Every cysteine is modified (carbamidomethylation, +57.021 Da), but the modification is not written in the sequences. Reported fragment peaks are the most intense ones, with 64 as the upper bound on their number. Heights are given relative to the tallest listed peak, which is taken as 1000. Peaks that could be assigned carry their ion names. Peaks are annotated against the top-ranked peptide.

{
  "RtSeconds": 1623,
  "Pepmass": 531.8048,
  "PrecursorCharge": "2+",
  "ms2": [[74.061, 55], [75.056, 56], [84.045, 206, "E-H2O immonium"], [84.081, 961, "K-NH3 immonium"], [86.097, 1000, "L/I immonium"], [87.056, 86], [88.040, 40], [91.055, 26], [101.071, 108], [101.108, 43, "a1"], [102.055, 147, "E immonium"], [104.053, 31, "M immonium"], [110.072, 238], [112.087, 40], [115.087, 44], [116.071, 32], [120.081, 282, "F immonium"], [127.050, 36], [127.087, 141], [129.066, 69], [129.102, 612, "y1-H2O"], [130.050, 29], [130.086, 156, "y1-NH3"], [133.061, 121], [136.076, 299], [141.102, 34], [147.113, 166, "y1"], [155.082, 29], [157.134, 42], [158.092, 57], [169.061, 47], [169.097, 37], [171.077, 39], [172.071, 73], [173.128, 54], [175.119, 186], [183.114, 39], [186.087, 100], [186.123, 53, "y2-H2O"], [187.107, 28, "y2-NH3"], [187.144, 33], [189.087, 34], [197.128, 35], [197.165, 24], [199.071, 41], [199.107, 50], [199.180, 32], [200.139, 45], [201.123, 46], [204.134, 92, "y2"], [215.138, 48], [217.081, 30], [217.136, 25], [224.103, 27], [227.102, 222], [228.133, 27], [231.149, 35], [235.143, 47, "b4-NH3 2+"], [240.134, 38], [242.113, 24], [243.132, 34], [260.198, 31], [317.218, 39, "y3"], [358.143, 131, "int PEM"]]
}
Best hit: KFIPEMIGK [90%]
Modified residues: none; Chemical formula: C50H83N11O12S; Theoretical neutral mass: 1061.5943 Da; Mass error: +0.7 ppm; Bond coverage: 3 of 8; Measured neutral mass: 1061.595 Da

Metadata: enzyme=trypsin. Spectra were acquired by HCD fragmentation.